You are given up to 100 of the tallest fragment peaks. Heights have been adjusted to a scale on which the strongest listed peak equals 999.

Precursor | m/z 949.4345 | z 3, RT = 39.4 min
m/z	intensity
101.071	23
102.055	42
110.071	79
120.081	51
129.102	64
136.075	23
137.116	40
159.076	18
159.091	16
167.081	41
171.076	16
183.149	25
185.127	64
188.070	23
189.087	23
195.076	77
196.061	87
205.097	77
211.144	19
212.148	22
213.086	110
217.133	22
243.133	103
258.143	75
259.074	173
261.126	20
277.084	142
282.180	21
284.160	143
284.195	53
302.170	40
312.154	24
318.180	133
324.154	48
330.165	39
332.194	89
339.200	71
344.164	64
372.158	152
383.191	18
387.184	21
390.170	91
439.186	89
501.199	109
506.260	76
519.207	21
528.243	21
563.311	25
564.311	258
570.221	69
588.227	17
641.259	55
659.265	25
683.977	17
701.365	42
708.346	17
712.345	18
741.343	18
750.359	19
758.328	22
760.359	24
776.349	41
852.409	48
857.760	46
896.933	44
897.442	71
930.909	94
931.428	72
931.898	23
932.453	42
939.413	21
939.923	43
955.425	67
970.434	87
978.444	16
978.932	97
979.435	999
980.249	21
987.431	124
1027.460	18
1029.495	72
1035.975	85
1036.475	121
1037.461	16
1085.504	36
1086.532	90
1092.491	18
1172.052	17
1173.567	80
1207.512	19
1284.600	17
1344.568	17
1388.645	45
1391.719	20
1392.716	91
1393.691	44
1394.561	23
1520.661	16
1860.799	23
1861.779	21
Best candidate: EM[Oxidation]LESAVLPPEDMSQSGPSGSHPQGPR[Label:13C(6)15N(4)]
Probability: 99%
Calculated monoisotopic mass: 2845.2886 Da
Explained intensity: 63%
Backbone bonds with an ion: 18 of 26
Order not shown by the fragments: E1-M2, S5-A6, P10-D12, S14-Q15, S19-S21, P23-Q24
Fragment matches:
m/z 979.435: y19++
m/z 564.311: y5+
m/z 259.074: b2-H2O+
m/z 372.158: b3-H2O+
m/z 277.084: b2+
m/z 1036.475: y20++ 13C
m/z 213.086: b2-CH4SO+
m/z 501.199: b4-H2O+
m/z 243.133: internal LE
m/z 930.909: y18++
m/z 390.170: b3+
m/z 1086.532: y11+
m/z 970.434: y19-H2O++
m/z 1035.975: y20++
m/z 1173.567: y12+
m/z 110.071: imm(H)
m/z 506.260: y10-H2O++
m/z 258.143: internal SAV
m/z 1029.495: y10+
m/z 339.200: y3+
m/z 570.221: internal PPEDM
m/z 185.127: y1+
m/z 284.195: internal AVL
m/z 324.154: internal PPE
m/z 1388.645: y14+
m/z 102.055: a1+
m/z 701.365: y6+
m/z 932.453: y9+
m/z 776.349: b7+
m/z 330.165: internal LES
m/z 1085.504: y21++
m/z 183.149: internal LP-CO
m/z 659.265: b6-H2O+
m/z 760.359: y15++
m/z 312.154: internal LES-H2O
m/z 1860.799: y18+
m/z 101.071: imm(Q)
m/z 758.328: b7-H2O+
m/z 519.207: b4+
m/z 282.180: y2+
m/z 387.184: internal ESAV
m/z 261.126: internal M[Oxidation]L
m/z 211.144: internal LP
m/z 1027.460: y20-NH3++
m/z 159.076: internal SA
m/z 712.345: b7-CH4SO+
m/z 588.227: b5-H2O+
m/z 1284.600: y13-NH3+

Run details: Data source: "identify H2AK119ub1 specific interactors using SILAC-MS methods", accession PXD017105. Species sampled: Homo sapiens. Conditions of this sample: strain: HEK293T; material: nuclear extract pull-down; extract: mononucleosome pull-down, in-gel digest; bait: H2AK119ub1 mononucleosome and unmodified H2A mononucleosome mixed. Digestion: trypsin. How were the spectra acquired? On Q Exactive, using HCD.